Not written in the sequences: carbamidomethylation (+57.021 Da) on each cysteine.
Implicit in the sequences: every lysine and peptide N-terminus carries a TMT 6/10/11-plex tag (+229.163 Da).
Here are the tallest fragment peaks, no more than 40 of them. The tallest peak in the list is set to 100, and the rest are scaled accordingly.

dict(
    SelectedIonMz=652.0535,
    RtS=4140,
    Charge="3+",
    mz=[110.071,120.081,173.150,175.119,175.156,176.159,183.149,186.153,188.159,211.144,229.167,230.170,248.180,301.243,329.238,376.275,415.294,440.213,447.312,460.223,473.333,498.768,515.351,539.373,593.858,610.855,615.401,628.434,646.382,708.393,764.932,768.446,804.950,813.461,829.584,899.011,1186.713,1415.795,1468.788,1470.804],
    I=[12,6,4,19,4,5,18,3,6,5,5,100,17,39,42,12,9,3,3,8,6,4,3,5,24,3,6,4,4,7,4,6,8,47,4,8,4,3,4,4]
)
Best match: VPINDGNGEAILKR, high
PTMs: only the fixed ones
Chemical formula: C80[13C]8H150N22[15N]2O25
Monoisotopic mass: 1953.1413 Da
Share of listed intensity explained: 74%
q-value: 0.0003
Protein match: Complement C3 (C3, Q2UVX4)
Protein positions: 290-303
Taxon: Bos taurus
Annotated peaks: 175.12 [y1], 829.58 [y5], 415.29 [y5++], 1186.71 [y9], 593.86 [y9++], 708.39 [y11++], 764.93 [y12++], 813.46 [y13++], 329.24 [b1], 539.37 [b3], 768.45 [b5], 515.35 [y2-NH3], 628.43 [y3-NH3], 804.95 [y13-NH3++], 301.24 [a1], 646.38 [p-NH3+++], 183.15 [int. PI-CO], 211.14 [int. PI], 440.21 [int. PIND], 230.17 [whole tag]

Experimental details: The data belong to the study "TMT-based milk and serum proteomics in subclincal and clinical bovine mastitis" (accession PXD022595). The sample was prepared from Bos taurus. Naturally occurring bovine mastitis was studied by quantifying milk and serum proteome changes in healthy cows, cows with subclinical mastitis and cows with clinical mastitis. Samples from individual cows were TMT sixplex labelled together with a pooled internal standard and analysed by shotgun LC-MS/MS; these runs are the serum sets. Cleavage enzyme: trypsin. The data come from Q Exactive.